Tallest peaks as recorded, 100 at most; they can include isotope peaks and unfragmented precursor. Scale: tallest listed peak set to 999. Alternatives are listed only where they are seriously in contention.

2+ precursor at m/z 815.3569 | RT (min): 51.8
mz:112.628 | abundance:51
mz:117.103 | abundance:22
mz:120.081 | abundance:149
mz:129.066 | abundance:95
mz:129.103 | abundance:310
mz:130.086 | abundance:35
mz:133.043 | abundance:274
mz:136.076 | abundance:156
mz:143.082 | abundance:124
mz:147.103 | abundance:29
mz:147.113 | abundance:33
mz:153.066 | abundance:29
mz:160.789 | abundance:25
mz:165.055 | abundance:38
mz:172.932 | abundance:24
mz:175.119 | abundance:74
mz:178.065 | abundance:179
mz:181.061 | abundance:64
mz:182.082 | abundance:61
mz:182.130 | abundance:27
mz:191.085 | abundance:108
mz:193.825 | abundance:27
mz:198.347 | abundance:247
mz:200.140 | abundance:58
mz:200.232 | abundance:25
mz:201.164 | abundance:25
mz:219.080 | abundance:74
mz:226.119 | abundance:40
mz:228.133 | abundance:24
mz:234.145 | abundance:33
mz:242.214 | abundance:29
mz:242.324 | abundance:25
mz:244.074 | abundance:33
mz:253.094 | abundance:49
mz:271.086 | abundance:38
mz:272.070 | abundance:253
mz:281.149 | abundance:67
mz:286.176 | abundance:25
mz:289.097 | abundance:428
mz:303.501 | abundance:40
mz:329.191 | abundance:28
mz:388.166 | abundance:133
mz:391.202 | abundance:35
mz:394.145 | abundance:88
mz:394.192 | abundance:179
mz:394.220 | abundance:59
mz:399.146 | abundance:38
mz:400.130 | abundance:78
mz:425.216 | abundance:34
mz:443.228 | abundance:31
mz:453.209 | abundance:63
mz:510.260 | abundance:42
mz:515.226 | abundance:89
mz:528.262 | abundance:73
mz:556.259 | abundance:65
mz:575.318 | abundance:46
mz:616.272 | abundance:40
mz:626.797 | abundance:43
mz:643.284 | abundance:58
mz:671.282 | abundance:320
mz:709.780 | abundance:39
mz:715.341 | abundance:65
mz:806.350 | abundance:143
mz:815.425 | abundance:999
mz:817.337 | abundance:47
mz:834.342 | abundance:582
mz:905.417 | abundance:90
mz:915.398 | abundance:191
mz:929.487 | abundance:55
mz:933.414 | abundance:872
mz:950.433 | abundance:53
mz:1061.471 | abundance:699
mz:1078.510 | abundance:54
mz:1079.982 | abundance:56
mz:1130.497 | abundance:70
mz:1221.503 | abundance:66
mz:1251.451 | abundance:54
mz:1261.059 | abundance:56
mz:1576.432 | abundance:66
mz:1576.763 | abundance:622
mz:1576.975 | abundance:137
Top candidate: SMSIHDYVQC[+57.0215]QVY (99%)
Modifications: carbamidomethylation on C10; Formula: C70H104N18O23S2; Monoisotopic mass: 1628.6963 Da; Mass error: +1.8 ppm; Share of listed intensity explained: 42%; Bonds covered: 9 of 12; Precursor neutral mass: 1628.699 Da; Specificity: one end was not made by the enzyme; Order not shown by the fragments: S1-M2, S3-H5
Ion assignments: imm(C(cam)) = 133.04, imm(Y) = 136.08, y1 = 182.08, a2 = 191.09, b2 = 219.08, y2 = 281.15, int. VQC[+57.0215] = 388.17, int. SIHD = 453.21, int. HDYV = 515.23, a5 = 528.26, b5 = 556.26, a6 = 643.28, b6 = 671.28, precursor-H2O++ = 806.35, b7 = 834.34, a8 = 905.42, b8-H2O = 915.40, b8 = 933.41, b9 = 1061.47, b10 = 1221.50

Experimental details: Sample species: Schistosoma mansoni. Conditions of this sample: material: esophageal fragment; time: adult, 45 days after mouse infection. Digestion of the proteins employed trypsin.